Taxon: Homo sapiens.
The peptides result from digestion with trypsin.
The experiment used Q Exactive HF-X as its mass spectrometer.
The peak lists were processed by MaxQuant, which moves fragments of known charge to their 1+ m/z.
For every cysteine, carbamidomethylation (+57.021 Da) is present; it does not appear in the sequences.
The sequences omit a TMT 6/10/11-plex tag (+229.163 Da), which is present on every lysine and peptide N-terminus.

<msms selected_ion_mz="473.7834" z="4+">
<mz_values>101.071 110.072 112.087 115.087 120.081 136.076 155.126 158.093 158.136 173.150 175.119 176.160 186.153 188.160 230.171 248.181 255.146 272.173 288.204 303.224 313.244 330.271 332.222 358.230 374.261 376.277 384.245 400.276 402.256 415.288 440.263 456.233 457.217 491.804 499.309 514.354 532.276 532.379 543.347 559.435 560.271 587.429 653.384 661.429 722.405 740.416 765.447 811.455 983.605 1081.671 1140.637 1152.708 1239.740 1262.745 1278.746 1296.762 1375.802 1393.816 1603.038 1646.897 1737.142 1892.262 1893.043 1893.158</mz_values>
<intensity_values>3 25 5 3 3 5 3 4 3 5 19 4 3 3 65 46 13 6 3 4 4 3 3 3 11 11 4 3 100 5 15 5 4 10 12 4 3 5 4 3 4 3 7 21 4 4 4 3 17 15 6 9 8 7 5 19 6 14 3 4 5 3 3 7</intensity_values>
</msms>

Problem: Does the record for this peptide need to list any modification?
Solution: No modification to report.

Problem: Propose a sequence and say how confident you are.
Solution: TAPPGSAVGKQPAPR (confidence 99%)

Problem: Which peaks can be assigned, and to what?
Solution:
402.26	b_2
230.17	cleaved tag
1296.76	y_11
175.12	y_1
1081.67	y_8
440.26	y_4
1393.82	y_12
255.15	y_2-17
499.31	b_3
374.26	a_2
491.80	y_7(2+)
1152.71	y_9
1239.74	y_10
653.38	b_5
272.17	y_2
1375.80	y_12-18
415.29	internal GK
112.09	imm. R-17
1278.75	y_11-18
158.09	y_1-17
740.42	b_6
384.25	b_2-18
514.35	internal VGK
722.41	b_6-18
303.22	a_1
543.35	internal GKQ
811.46	b_7
101.07	imm. Q

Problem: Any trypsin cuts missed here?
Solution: Cleavage did not occur after K10; the total is 1.

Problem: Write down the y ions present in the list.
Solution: y1, y2, y4, y7, y8, y9, y10, y11 and y12.